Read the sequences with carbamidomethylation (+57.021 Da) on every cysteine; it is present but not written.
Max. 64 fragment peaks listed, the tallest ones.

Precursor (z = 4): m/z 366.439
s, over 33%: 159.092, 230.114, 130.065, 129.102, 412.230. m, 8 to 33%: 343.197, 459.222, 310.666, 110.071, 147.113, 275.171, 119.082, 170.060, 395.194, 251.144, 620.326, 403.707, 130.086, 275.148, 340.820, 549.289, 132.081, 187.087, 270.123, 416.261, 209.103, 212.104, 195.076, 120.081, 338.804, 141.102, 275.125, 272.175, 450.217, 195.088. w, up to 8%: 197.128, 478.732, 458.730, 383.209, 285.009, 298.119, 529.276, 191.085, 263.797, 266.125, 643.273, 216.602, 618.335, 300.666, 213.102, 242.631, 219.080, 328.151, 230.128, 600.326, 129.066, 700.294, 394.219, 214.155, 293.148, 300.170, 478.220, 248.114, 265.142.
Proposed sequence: TQLWQWAHHGAK, probability 99%
Elemental formula: C68H95N21O16
Theoretical neutral mass: 1461.7266 Da
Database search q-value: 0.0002
Neutral mass: 1461.727 Da
Stretches of unproven order: T1-Q2, G10-A11
Peaks accounted for: 147.113 y1, 275.171 y3, 412.230 y4, 549.289 y5, 275.148 y5^2+, 620.326 y6, 310.666 y6^2+, 403.707 y7^2+, 230.114 b2, 343.197 b3, 529.276 b4, 129.102 y1-H2O, 130.086 y1-NH3, 394.219 y4-H2O, 395.194 y7-NH3^2+, 459.222 y8-NH3^2+, 212.104 b2-H2O, 129.066 GA internal, 195.088 HG internal, 209.103 AH internal, 266.125 HGA internal, 272.175 LW-CO internal, 275.125 HH internal, 300.170 LW internal, 110.071 immonium H, 159.092 immonium W

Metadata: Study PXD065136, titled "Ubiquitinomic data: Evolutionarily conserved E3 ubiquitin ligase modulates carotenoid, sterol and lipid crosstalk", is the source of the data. Derived from Phaffia rhodozyma. Sample conditions: strain: CBS 6938; genotype: wild type; material: cells; time: 12 h culture; extract: K-ε-GG ubiquitin remnant peptide enrichment. Peptides were produced with trypsin as the protease. Acquisition details: instrument Q Exactive HF-X, fragmentation HCD.